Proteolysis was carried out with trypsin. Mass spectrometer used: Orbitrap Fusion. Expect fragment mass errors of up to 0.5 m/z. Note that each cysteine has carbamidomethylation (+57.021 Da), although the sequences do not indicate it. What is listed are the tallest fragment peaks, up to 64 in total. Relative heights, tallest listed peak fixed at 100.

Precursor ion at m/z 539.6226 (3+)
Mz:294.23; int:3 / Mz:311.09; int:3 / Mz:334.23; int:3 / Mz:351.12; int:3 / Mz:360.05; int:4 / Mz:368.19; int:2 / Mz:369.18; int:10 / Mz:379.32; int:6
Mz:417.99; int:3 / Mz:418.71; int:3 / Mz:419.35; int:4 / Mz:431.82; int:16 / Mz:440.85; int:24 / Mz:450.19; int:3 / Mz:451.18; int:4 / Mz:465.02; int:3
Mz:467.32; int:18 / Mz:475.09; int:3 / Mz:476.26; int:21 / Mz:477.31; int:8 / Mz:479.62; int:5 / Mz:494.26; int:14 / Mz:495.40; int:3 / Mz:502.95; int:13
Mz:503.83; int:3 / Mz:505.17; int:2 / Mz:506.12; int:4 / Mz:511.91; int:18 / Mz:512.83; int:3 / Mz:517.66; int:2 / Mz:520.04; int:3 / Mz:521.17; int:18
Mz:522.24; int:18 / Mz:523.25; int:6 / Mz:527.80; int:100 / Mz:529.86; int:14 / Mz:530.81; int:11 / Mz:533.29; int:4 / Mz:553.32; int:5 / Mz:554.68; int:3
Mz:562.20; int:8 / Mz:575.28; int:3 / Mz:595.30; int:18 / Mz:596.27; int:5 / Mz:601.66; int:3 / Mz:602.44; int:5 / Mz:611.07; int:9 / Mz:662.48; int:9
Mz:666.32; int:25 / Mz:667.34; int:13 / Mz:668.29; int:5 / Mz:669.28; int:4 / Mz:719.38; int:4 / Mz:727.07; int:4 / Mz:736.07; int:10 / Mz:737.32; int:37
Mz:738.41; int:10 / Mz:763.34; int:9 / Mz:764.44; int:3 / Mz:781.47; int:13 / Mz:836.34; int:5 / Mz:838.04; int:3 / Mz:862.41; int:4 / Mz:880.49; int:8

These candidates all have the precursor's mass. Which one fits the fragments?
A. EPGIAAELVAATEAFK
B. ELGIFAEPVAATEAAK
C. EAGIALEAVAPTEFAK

Candidate A.

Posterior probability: 0.99
Peak annotations:
294.23: y2
369.18: a4 or y7 2+
418.71: y8 2+
431.82: b9-H2O 2+
440.85: b9 2+
450.19: b5-H2O
476.26: b10 2+ or y4-H2O
494.26: y4
495.40: y4 13C
502.95: b11-H2O 2+
511.91: b11 2+
521.17: b6-H2O
575.28: y11 2+
595.30: y5
596.27: y5 13C
611.07: y12 2+
662.48: b14 2+
666.32: y6
719.38: y7-H2O
736.07: b15 2+
737.32: y7
738.41: y7 13C
781.47: b8
880.49: b9